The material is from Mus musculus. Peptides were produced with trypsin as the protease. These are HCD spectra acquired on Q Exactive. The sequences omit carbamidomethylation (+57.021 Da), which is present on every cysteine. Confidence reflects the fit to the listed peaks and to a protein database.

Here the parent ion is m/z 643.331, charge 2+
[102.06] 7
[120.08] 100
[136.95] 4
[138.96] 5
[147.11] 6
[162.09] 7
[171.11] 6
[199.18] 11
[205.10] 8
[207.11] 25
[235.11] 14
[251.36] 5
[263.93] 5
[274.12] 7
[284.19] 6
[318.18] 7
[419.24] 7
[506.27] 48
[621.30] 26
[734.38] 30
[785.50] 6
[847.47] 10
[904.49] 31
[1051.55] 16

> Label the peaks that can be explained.
120.08: imm F
171.11: int(GL)
205.10: int(FG)
207.11: a2
235.11: b2
318.18: int(FGL)
419.24: y3
506.27: y4
621.30: y5
734.38: y6
847.47: y7
904.49: y8
1051.55: y9

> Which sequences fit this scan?
FSFGLLDSPFR (prob. 0.99)

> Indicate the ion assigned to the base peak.
For m/z 120.08, the assignment is imm F: the immonium ion of phenylalanine.